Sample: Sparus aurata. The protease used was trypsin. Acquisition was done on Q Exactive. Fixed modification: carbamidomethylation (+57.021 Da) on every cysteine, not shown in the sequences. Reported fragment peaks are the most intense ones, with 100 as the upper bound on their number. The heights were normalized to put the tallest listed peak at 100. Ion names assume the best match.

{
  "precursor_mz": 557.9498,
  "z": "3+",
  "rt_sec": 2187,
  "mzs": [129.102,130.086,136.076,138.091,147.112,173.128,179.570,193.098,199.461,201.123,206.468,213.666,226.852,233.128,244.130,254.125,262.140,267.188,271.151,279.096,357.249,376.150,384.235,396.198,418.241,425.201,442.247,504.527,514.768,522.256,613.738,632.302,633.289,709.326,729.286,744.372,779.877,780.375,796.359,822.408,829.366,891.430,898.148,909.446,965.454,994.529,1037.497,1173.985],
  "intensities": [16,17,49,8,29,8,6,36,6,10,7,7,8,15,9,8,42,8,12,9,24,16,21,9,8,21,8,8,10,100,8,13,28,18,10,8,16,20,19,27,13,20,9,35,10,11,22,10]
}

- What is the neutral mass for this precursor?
  1670.828 Da, which is the difference m/z − 1.00728 multiplied by 3.

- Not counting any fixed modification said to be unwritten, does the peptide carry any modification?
  None to report.

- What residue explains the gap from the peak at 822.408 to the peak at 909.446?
  The gap amounts to 87.038; the matching residue is serine (S) at residue mass 87.032.

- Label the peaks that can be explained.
  129.102 = y1-H2O | 130.086 = y1-NH3 | 136.076 = Y immonium | 147.112 = y1 | 173.128 = int(SI-CO) | 201.123 = int(SI) | 244.130 = y2-H2O | 262.140 = y2 | 271.151 = int(NR) | 279.096 = int(YD) | 376.150 = int(PYD) | 384.235 = b3 | 425.201 = y3 | 522.256 = y4 | 632.302 = y5-H2O | 633.289 = y5-NH3 | 779.877 = y13(2+) | 780.375 = y13(2+) isotope | 822.408 = b7 | 891.430 = b8-H2O | 909.446 = b8 | 965.454 = y8

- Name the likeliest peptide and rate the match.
  1. INRPPEDSIQPYDK (0.99)

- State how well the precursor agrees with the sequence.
  The calculated value is m/z 557.9494, and the resulting error is +0.7 ppm.

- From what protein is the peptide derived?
  UTP--glucose-1-phosphate uridylyltransferase (UGP2, A0A671WT44), residues 76 to 89.